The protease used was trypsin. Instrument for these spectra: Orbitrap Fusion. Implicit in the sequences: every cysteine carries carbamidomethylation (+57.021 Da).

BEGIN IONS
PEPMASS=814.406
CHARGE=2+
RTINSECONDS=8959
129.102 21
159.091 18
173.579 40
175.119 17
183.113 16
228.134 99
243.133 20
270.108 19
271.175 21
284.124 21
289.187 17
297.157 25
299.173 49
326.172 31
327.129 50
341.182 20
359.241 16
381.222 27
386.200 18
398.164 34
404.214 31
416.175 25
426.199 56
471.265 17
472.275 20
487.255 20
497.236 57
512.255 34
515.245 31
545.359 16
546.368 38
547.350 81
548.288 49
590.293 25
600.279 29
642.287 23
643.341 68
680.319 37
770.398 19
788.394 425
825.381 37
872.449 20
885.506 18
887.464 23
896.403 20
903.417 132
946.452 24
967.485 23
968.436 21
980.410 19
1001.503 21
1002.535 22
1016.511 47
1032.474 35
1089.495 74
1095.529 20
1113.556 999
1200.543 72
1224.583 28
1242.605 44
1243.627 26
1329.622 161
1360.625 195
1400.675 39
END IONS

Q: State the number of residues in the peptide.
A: The peptide is 16 residues long.

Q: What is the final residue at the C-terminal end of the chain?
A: Lysine, symbol K.

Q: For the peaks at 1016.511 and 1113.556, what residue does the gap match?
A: Peak-to-peak difference 97.045; matches proline (P), residue mass 97.053.

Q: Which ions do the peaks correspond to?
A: 289.187 is y(3); 404.214 is y(4); 590.293 is y(5); 788.394 is y(7); 903.417 is y(8); 1016.511 is y(9); 1113.556 is y(10); 1242.605 is y(11); 1329.622 is y(12); 1400.675 is y(13); 228.134 is b(3); 299.173 is b(4); 386.200 is b(5); 515.245 is b(6); 1224.583 is b(12); 129.102 is y(1)-H2O; 271.175 is y(3)-H2O; 1095.529 is y(10)-H2O; 497.236 is b(6)-H2O; 326.172 is internal PID; 642.287 is internal PTWDAA; 159.091 is imm. W

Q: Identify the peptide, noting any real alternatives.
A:
- AGVASEPIDPTWDAAK: 0.99

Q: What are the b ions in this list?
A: b3, b4, b5, b6 and b12.

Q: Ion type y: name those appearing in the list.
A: y3, y4, y5, y7, y8, y9, y10, y11, y12 and y13.

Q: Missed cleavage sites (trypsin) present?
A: No missed sites.

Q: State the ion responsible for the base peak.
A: Ion: y(10). m/z: 1113.556. Corresponds to the last 10 residues (PIDPTWDAAK), charge 1+.